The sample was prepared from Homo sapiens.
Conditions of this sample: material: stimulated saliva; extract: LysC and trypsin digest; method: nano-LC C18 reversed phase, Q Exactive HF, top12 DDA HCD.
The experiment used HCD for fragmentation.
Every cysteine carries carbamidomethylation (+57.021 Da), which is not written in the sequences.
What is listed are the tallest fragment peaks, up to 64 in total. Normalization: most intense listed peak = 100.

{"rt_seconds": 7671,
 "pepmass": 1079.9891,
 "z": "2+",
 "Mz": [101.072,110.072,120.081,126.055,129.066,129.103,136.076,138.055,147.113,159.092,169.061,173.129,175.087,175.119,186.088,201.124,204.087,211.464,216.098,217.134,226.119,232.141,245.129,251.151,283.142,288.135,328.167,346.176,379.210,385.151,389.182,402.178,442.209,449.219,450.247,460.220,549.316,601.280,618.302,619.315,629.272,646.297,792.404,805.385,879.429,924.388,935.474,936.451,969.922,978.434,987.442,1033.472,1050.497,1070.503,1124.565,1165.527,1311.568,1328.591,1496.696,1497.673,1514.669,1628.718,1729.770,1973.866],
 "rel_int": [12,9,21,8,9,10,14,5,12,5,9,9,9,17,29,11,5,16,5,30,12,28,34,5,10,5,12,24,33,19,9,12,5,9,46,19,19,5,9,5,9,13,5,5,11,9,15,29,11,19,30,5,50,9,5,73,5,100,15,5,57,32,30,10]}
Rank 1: GQPFTNWYDNGSNQ[Deamidated]VAFGR (0.55); alternatively GQPFTNWYDNGSN[Deamidated]QVAFGR (0.40)
The doubt is over which residue is modified.
Neutral mass: 2157.964 Da
Explained peaks, taking the likeliest candidate:
1328.591  y12
1165.527  y11
1514.669  y13
1050.497  y10
450.247  y4
245.129  PF internal
379.210  y3
1628.718  y14
217.134  PF-CO internal
987.442  y17(2+)
1729.770  y15
186.088  b2
936.451  y9
232.141  y2
346.176  PFT internal
120.081  imm F
978.434  y17-H2O(2+)
549.316  y5
460.220  y9-NH3(2+)
175.119  y1
136.076  imm Y
646.297  PFTNW internal
101.072  imm Q
402.178  TNW internal
328.167  PFT-H2O internal
226.119  QP internal
879.429  y8
1973.866  y17
283.142  b3
169.061  b2-NH3
159.092  imm W
792.404  y7
1033.472  y10-NH3
1311.568  y12-NH3
216.098  TN internal